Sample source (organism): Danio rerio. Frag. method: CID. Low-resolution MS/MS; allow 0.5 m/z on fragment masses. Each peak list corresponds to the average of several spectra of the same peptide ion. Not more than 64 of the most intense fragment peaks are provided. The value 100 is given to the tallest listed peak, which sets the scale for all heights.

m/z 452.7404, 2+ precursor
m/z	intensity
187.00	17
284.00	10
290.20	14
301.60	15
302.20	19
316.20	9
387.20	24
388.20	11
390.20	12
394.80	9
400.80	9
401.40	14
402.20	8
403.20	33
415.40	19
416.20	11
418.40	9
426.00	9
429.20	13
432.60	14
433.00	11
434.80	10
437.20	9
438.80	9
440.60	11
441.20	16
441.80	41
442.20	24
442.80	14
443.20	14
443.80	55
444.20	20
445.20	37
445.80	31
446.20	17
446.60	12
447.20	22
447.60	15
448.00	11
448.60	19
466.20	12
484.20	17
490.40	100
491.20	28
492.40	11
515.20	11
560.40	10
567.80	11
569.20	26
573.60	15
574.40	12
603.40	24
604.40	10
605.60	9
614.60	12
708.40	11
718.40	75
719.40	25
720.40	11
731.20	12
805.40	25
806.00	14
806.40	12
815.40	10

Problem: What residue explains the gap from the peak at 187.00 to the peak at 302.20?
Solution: The interval measures 115.20 and matches aspartate (D), residue mass 115.03.

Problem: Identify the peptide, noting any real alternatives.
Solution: VSDISIDR
Probability: 0.99
Also possible: none in contention

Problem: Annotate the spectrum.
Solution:
- y2, 290.20
- y3, 403.20
- y4, 490.40
- y5, 603.40
- y6, 718.40
- y7, 805.40
- b2, 187.00
- b3, 302.20
- b4, 415.40
- b5-H2O, 484.20
- p-H2O++, 443.80
- y4 iso1, 491.20
- y5 iso1, 604.40
- y6 iso1, 719.40

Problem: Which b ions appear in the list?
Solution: b2, b3 and b4.

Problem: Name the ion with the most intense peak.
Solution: Ion y4 is the peak at m/z 490.40: the last 4 residues (SIDR), charge 1+.

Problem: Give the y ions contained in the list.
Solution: y2, y3, y4, y5, y6 and y7.